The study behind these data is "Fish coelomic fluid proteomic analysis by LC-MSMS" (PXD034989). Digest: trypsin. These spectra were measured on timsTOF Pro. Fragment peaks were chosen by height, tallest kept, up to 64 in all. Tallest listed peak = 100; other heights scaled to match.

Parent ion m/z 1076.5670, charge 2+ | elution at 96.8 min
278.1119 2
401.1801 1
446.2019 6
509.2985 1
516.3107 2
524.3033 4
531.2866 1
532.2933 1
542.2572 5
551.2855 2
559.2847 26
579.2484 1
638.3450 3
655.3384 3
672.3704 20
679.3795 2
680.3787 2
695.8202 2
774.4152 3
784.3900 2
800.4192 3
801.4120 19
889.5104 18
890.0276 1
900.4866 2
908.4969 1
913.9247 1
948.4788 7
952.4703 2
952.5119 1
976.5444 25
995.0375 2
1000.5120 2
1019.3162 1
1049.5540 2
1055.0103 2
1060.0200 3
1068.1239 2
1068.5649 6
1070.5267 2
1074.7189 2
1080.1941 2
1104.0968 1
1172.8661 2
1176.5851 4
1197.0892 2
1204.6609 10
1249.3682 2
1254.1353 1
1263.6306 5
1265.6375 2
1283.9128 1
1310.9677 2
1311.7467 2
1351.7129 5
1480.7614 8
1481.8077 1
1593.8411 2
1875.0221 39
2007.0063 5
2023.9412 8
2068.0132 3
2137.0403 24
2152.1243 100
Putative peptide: YNPALIEFEVSPIYELVR
Probability: 99%
Calculated mass: 2151.1252 Da | Error: -2.7 ppm | Neutral mass: 2151.119 Da
Fragment assignments: 278.11 b2 | 446.20 b4 | 516.31 y4 | 524.30 internal PALIE | 531.29 a5 | 542.26 b5-NH3 | 559.28 b5 | 655.34 b6-NH3 | 672.37 b6 | 679.38 y5 | 784.39 b7-NH3 | 801.41 b7 | 889.51 y7 | 948.48 b8 | 976.54 y8 | 995.04 y17++ | 1176.59 b10 | 1204.66 y10 | 1263.63 b11 | 1351.71 y11 | 1480.76 y12 | 1593.84 y13 | 1875.02 y16 | 2152.12 precursor